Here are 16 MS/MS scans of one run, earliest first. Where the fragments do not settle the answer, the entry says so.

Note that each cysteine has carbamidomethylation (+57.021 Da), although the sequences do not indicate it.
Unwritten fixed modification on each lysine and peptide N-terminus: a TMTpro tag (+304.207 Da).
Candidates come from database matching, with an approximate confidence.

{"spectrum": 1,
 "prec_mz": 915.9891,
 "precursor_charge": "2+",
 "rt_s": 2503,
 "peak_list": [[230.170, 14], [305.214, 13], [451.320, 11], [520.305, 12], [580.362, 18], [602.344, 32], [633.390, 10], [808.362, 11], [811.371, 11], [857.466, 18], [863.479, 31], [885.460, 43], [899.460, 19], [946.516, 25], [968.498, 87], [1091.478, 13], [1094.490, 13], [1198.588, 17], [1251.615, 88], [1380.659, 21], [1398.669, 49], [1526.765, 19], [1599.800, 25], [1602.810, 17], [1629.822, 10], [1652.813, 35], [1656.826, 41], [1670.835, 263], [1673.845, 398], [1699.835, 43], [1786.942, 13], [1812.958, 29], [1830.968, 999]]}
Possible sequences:
#1 SQITEPGPDEK plus a sodium ion in place of a proton (+21.982 Da), site not determined, low, 40%
Fragment annotation:
305.21: whole tag
451.32: y1
520.31: b2
580.36: y2
633.39: b3
863.48: b5
968.50: y6
1198.59: y8
1251.62: b9
1380.66: b10
1830.97: prec

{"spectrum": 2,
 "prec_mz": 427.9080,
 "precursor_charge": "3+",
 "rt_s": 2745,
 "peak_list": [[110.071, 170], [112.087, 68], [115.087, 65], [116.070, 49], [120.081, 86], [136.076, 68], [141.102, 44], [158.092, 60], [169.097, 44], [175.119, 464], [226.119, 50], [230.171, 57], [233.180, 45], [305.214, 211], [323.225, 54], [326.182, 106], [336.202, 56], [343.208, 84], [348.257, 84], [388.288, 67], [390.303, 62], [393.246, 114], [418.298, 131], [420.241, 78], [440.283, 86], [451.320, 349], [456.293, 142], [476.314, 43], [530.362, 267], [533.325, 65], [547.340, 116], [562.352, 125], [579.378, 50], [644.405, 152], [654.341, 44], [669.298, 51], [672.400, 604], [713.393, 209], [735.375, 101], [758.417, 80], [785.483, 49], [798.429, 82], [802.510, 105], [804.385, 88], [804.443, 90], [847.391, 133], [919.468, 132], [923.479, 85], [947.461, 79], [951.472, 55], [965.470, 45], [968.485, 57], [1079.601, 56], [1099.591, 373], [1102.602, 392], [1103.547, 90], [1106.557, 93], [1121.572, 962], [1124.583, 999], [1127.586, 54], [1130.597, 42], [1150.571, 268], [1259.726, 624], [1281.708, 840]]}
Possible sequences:
#1 IEQELPAR, carrying a sodium ion in place of a proton (+21.982 Da) at an undetermined site, low, 40%
Fragment annotation:
112.09: immonium R-17
158.09: y1-17
175.12: y1
305.21: whole tag
326.18: y3-17
343.21: y3
390.30: a1
418.30: b1
456.29: y4
547.34: b2
735.38: y6
847.39: y7-17
1281.71: prec

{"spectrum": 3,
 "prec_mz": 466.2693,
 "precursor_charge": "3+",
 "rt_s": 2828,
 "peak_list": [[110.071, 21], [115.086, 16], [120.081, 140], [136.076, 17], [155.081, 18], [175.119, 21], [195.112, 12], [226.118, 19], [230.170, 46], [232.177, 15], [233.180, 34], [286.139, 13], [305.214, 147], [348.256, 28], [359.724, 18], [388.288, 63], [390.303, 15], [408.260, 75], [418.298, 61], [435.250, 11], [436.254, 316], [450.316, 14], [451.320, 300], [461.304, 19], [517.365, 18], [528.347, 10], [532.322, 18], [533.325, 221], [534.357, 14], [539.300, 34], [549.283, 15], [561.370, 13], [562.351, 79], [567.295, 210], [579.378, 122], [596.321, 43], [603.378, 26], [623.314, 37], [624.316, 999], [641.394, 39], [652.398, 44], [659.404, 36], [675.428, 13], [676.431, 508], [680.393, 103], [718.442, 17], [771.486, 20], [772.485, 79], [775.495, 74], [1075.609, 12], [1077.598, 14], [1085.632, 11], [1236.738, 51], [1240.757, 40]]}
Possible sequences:
#1 MMGPPQK, very high, 99%
Cleavage: one end was not made by the enzyme
Fragment annotation:
155.08: internal GP
195.11: internal PP
226.12: internal PQ
305.21: whole tag
408.26: a1
436.25: b1
451.32: y1
539.30: a2
549.28: b2-18
561.37: y2-18
562.35: y2-17
567.30: b2
579.38: y2
596.32: a3
624.32: b3
659.40: y3-17
676.43: y3

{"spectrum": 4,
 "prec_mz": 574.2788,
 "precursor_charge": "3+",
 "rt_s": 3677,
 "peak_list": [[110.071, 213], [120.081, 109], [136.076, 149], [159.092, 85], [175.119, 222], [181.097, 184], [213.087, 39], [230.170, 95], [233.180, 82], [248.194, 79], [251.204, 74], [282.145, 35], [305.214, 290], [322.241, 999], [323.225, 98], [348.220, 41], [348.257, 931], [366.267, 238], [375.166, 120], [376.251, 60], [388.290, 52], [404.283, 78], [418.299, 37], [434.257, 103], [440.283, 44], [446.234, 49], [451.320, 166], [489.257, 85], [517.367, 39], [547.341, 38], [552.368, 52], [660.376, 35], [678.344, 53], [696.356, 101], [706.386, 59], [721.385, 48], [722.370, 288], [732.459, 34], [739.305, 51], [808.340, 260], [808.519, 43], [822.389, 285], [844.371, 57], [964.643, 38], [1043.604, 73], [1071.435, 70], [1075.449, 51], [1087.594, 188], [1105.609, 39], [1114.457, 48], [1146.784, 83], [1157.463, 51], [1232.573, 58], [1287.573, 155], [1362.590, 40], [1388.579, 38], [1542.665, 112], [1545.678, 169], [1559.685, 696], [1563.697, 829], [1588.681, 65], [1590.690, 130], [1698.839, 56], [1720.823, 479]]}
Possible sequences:
#1 EISQDGFEWQR with a sodium ion in place of a proton (+21.982 Da); the site is not settled, very low, 30%
Fragment annotation:
120.08: immonium F
159.09: immonium W
175.12: y1
305.21: whole tag
434.26: b1
489.26: y3
547.34: b2
822.39: y6
1157.46: y9-17
1232.57: b8
1287.57: y10
1720.82: prec

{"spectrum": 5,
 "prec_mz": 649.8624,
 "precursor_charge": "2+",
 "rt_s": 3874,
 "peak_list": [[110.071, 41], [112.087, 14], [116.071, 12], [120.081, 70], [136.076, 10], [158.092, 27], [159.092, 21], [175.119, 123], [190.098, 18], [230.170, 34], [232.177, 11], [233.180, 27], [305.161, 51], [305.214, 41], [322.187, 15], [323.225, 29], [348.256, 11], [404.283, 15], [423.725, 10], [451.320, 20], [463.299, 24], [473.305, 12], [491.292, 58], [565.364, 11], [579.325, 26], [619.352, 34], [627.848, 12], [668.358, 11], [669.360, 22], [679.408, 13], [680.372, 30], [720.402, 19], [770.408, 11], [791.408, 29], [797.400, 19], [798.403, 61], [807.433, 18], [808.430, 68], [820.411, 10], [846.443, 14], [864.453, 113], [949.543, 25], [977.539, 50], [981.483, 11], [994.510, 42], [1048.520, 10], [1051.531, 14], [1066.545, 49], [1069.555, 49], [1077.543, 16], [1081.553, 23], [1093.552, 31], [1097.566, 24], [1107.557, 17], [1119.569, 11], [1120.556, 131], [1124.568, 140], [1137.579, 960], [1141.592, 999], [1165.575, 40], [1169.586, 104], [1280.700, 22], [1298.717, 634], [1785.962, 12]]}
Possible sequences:
#1 WQTSGIFR, very high, 99%
Fragment annotation:
112.09: immonium R-17
120.08: immonium F
158.09: y1-17
159.09: immonium W
175.12: y1
305.16: y2-17
305.21: whole tag
322.19: y2
463.30: a1
491.29: b1
579.33: y5
619.35: b2
680.37: y6
720.40: b3
791.41: y7-17
807.43: b4
808.43: y7
846.44: b5-18
864.45: b5
949.54: a6
977.54: b6
1298.72: prec

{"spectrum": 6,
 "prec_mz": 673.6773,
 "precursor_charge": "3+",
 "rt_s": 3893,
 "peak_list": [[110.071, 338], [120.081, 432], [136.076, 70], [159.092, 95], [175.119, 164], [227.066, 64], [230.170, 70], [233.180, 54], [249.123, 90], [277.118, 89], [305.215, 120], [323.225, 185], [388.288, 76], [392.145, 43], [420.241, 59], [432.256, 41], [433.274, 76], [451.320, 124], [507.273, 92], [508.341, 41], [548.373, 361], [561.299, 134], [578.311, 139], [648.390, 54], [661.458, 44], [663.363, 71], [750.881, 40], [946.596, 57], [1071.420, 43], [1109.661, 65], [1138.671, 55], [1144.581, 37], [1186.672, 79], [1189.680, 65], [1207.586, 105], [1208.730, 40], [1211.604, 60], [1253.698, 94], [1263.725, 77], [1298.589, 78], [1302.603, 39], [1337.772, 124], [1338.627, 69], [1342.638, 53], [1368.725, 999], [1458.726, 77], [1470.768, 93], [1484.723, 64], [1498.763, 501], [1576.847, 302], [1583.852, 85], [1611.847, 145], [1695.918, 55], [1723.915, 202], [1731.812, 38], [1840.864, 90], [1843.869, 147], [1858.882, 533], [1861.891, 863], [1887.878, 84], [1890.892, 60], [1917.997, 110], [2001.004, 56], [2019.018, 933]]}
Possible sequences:
#1 TELVAISSSEDEGSLR, carrying a sodium ion in place of a proton (+21.982 Da) at an undetermined site, low, 40%
Fragment annotation:
175.12: y1
305.22: whole tag
432.26: y4
561.30: y5
648.39: b3
1071.42: y10-17
1458.73: b11
1484.72: y14
1731.81: b14
2019.02: prec

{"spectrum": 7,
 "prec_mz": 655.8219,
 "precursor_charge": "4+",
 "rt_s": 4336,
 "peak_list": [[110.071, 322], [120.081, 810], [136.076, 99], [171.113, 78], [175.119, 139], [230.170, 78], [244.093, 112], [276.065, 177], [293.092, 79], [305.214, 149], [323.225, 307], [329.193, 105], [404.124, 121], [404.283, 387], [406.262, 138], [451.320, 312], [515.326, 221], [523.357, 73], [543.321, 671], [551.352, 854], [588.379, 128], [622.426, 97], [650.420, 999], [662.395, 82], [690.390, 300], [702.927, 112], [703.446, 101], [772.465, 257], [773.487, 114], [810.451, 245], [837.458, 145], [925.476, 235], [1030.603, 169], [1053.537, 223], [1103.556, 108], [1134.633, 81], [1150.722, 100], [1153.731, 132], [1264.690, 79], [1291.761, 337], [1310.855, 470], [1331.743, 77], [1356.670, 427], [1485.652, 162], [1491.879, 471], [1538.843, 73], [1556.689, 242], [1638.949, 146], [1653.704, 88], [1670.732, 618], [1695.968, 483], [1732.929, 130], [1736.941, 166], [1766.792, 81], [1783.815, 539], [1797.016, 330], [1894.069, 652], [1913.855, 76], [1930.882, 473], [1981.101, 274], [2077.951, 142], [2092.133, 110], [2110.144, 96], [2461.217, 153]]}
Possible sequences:
#1 THFFLNAGNLCNLNYGEGPR plus a sodium ion in place of a proton (+21.982 Da), site not determined, low, 40%
Fragment annotation:
110.07: immonium H
120.08: immonium F
136.08: immonium Y
175.12: y1
305.21: whole tag
329.19: y3
406.26: b1
515.33: a2
543.32: b2
662.40: a3
690.39: b3
837.46: b4
1485.65: y13
1556.69: y14
1653.70: y15-17
1670.73: y15
1766.79: y16-17
1783.82: y16
1913.86: y17-17
1930.88: y17
2077.95: y18

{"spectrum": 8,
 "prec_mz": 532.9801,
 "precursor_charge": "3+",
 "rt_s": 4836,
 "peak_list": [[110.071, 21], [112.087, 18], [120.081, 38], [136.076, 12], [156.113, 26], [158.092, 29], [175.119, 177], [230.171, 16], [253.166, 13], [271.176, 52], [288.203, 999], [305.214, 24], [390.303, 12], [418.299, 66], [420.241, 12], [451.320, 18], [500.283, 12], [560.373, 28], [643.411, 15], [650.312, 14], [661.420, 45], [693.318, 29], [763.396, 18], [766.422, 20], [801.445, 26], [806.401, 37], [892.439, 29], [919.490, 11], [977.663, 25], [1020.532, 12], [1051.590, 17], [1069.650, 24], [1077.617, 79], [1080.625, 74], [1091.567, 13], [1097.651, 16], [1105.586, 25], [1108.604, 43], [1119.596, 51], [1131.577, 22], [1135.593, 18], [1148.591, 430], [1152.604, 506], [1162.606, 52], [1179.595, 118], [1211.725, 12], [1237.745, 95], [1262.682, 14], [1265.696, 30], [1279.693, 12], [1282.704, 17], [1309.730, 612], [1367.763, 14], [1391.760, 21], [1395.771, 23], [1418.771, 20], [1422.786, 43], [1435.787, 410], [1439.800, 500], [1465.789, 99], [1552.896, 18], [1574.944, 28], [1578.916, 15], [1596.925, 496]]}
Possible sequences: no reliable match

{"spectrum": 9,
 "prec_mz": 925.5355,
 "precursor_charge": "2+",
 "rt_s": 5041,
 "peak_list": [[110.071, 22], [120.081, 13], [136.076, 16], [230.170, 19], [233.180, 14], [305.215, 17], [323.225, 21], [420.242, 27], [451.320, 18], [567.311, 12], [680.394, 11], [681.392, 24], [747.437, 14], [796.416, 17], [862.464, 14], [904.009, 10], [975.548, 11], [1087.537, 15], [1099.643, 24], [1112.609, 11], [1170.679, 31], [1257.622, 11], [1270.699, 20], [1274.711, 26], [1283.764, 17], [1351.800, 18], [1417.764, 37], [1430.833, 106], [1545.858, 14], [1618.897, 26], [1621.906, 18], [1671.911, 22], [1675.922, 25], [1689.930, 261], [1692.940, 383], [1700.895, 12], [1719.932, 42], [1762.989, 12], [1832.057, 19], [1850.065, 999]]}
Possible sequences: no confident match

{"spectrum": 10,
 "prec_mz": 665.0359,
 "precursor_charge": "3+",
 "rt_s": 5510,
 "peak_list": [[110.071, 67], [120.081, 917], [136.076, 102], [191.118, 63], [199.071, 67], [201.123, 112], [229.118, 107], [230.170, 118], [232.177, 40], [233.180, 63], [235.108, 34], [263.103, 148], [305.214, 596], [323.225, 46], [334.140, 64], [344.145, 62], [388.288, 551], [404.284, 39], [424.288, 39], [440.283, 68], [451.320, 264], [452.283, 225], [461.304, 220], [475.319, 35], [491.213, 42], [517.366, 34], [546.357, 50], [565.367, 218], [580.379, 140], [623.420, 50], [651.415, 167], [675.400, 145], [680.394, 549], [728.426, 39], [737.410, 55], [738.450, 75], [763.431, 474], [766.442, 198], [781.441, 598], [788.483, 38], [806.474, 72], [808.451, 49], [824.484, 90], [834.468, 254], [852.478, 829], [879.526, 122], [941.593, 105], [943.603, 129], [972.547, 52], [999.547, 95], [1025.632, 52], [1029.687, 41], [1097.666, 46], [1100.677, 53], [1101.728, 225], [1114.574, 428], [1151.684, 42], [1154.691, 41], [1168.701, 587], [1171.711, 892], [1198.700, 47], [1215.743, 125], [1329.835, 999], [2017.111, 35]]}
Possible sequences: no reliable match

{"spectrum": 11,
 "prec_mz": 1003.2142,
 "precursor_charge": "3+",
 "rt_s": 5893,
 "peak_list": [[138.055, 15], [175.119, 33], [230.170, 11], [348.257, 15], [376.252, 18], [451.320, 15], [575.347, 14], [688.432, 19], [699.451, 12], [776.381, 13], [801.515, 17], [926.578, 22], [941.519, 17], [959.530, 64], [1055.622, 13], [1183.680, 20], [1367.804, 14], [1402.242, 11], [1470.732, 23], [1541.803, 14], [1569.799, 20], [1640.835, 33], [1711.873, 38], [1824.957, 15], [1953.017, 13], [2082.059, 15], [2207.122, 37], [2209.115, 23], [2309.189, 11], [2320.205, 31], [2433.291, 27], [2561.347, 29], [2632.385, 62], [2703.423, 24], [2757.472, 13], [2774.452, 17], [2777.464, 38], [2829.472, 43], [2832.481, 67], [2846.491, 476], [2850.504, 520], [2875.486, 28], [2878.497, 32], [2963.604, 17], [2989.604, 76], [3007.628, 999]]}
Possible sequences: no reliable match

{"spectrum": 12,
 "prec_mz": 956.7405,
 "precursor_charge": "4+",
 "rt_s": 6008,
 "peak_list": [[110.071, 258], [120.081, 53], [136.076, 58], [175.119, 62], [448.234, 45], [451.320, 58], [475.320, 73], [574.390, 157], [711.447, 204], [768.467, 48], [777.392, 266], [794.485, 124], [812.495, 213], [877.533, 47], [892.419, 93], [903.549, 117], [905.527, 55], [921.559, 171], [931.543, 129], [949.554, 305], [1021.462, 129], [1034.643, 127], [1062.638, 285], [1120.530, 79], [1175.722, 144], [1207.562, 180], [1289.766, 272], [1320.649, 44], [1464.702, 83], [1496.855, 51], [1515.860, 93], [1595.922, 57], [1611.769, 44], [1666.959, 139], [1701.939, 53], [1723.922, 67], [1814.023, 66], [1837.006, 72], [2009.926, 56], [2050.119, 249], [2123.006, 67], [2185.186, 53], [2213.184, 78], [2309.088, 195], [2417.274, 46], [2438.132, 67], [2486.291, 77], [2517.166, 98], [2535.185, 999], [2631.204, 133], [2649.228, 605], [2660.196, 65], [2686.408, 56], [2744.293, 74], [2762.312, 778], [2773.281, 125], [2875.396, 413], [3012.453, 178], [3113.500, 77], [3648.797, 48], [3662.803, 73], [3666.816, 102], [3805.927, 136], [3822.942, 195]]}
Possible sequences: unidentified

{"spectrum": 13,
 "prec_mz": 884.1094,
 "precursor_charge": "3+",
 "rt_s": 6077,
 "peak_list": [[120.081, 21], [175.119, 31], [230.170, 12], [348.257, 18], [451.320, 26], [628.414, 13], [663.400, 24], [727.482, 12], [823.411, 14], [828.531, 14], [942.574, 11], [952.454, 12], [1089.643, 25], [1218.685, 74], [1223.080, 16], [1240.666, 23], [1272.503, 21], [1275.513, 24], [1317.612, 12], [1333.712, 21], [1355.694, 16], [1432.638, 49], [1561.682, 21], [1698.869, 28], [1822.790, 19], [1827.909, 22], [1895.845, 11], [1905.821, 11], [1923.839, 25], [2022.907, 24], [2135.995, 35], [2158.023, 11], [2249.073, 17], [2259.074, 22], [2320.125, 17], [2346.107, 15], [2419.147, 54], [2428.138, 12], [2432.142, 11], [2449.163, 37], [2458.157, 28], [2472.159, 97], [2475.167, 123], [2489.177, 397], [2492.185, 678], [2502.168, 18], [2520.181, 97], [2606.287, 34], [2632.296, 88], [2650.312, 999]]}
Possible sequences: no reliable match

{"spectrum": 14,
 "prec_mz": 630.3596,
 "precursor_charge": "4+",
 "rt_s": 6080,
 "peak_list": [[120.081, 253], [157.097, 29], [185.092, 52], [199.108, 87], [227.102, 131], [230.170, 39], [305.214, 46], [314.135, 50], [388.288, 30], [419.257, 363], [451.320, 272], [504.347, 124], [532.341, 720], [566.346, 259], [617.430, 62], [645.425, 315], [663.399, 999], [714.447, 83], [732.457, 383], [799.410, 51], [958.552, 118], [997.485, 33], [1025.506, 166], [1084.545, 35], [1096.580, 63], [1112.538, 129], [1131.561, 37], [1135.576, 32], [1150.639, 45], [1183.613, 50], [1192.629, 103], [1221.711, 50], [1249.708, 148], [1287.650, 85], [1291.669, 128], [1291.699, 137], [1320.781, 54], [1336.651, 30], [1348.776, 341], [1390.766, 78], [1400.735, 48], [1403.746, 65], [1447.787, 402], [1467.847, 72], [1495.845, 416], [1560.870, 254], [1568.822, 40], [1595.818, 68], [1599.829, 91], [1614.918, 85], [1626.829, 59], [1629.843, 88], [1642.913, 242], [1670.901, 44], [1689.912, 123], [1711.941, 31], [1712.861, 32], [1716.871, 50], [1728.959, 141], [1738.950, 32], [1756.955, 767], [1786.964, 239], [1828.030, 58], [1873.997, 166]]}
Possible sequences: not identified

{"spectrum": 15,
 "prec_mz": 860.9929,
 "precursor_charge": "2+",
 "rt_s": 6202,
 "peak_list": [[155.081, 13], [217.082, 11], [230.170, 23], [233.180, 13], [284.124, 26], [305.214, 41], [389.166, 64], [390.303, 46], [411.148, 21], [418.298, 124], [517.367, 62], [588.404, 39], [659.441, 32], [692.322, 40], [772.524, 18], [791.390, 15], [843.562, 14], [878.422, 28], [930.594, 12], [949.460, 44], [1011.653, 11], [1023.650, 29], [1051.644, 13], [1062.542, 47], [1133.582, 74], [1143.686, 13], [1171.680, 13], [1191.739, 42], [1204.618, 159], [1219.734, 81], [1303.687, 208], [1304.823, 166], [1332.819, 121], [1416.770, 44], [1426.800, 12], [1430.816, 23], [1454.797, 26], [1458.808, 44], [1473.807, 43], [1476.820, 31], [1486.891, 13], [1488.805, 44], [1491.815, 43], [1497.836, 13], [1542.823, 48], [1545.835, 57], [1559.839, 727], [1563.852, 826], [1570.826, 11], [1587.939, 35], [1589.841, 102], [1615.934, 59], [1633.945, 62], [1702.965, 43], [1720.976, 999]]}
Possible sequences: unassigned

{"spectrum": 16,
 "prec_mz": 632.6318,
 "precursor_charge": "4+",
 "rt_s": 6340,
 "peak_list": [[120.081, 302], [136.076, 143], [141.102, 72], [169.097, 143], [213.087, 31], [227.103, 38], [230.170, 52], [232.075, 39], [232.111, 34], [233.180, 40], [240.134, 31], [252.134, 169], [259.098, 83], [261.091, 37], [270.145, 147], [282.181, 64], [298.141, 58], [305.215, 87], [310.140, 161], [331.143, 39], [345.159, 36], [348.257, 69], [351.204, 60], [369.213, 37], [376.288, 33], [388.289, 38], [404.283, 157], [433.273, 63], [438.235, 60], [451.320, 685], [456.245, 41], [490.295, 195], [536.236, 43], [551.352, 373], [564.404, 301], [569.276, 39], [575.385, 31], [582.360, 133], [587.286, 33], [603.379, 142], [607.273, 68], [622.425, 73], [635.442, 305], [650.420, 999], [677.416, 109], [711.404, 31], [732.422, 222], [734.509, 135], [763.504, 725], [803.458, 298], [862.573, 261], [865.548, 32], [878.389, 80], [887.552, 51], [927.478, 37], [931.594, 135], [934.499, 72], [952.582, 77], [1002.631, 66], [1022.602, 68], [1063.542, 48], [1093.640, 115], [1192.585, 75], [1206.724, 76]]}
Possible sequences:
#1 VFVIVCALPATVSMVALK isolated at M+1, very high, 99%
Fragment annotation:
120.08: immonium F
141.10: internal PA-28
169.10: internal PA
232.08: internal CA
252.13: internal PAT-18
270.15: internal PAT
282.18: internal ALP
305.22: whole tag
331.14: internal VCA
345.16: internal CAL
369.21: internal PATV
376.29: a1
404.28: b1
451.32: y1
456.25: internal PATVS
551.35: b2
564.40: y2
587.29: internal PATVSM
622.43: a3
635.44: y3
650.42: b3
734.51: y4
763.50: b4
862.57: b5
865.55: y5
952.58: y6
1022.60: b6
1093.64: b7
1206.72: b8

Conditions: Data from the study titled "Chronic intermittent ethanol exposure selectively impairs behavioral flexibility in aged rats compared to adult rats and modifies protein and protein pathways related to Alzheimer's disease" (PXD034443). Sample species: Rattus norvegicus. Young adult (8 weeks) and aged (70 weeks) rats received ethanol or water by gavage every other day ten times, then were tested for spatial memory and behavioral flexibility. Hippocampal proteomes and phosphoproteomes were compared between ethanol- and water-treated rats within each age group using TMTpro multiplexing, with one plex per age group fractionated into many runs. Sample conditions: material: hippocampus; time: aged (70 weeks old at start); tmt mix: ethanol gavage and water gavage rats; fraction: 15. The protease here was trypsin. The experiment used Q Exactive HF as its mass spectrometer.